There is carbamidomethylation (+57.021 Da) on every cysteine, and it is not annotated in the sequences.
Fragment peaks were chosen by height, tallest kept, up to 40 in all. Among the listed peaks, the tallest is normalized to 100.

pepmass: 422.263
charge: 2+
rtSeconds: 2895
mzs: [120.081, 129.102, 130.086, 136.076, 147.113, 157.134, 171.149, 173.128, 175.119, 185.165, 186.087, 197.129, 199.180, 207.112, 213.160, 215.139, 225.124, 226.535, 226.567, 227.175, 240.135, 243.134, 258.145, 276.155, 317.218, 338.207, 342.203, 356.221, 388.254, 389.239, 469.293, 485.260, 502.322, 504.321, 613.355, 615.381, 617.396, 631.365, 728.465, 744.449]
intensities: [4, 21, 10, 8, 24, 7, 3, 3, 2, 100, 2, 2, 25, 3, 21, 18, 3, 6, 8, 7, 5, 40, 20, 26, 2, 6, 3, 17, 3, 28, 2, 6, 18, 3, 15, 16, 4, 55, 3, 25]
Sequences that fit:
1. VIEILEK: 50%
2. VIELIEK: 50%
Precursor neutral mass: 842.511 Da
Assigned peaks for the first candidate: 147.113 = y1 | 276.155 = y2 | 389.239 = y3 | 502.322 = y4 | 631.365 = y5 | 744.449 = y6 | 213.160 = b2 | 342.203 = b3 | 129.102 = y1-H2O | 130.086 = y1-NH3 | 258.145 = y2-H2O | 613.355 = y5-H2O | 185.165 = a2 | 199.180 = internal-IL-CO | 215.139 = internal-IE-CO | 225.124 = internal-IE-H2O | 227.175 = internal-IL | 243.134 = internal-IE | 485.260 = internal-EILE

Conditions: Sample species: Fervidobacterium pennivorans DSM 9078. Conditions of this sample: strain: DSM 9078; genome: CP003260. Protease for the digest: trypsin. Acquisition was done on Orbitrap Exploris 480.